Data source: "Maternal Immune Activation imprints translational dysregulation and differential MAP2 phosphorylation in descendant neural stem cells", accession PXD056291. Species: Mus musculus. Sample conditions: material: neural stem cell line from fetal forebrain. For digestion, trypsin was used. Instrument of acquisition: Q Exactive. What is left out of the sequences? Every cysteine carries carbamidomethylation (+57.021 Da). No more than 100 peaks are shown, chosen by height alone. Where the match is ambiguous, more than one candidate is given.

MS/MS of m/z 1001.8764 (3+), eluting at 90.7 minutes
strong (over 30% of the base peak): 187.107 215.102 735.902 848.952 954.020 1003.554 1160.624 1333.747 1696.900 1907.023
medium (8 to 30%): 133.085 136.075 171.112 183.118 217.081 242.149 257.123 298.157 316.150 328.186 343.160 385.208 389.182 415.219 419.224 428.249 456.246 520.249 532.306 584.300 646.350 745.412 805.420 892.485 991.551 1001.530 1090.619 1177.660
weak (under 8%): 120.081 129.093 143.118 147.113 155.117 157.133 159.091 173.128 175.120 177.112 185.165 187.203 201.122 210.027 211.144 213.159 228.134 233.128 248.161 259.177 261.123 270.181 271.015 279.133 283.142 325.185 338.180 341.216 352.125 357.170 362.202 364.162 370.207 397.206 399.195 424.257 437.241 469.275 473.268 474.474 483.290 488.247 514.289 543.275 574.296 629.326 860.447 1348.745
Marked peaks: 147.113 = y(1) | 248.161 = y(2) | 362.202 = y(3) | 419.224 = y(4) | 532.306 = y(5) | 646.350 = y(6) | 745.412 = y(7) | 892.485 = y(8) | 991.551 = y(9) | 1090.619 = y(10) | 1177.660 = y(11) | 1333.747 = y(13) | 735.902 = y(14)^2 | 1696.900 = y(16) | 848.952 = y(16)^2 | 1907.023 = y(18) | 954.020 = y(18)^2 | 1003.554 = y(19)^2 | 215.102 = b(2) | 328.186 = b(3) | 385.208 = b(4) | 456.246 = b(5) | 584.300 = b(6) | 514.289 = y(5)-H2O | 629.326 = y(6)-NH3 | 1160.624 = y(11)-NH3 | 187.107 = a(2) | 428.249 = a(5) | 143.118 = internal LG-CO | 171.112 = internal LG | 185.165 = internal VL-CO | 211.144 = internal PL | 213.159 = internal VL | 217.081 = internal SE | 228.134 = internal QV | 242.149 = internal LGA | 257.123 = internal GAQ | 270.181 = internal VLG | 316.150 = internal VSE | 341.216 = internal VLGA | 364.162 = internal PEH | 370.207 = internal LGAQ | 399.195 = internal NLGN | 415.219 = internal VSEV | 437.241 = internal PLPE | 520.249 = internal PEHGV | 574.296 = internal PLPEH | 120.081 = imm(F)
Peptide: DVLGAQVSEVVPLPEHGVSVVFVNLGNTK
Match probability: 0.99
Modifications: none
Error: -0.1 ppm
Share of listed intensity explained: 80%
Bonds covered: 21 of 28
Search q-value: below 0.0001
From protein: Methylmalonyl-CoA epimerase, mitochondrial (Mcee, Q9D1I5)
Protein's organism: Mus musculus
Measured neutral mass: 3002.607 Da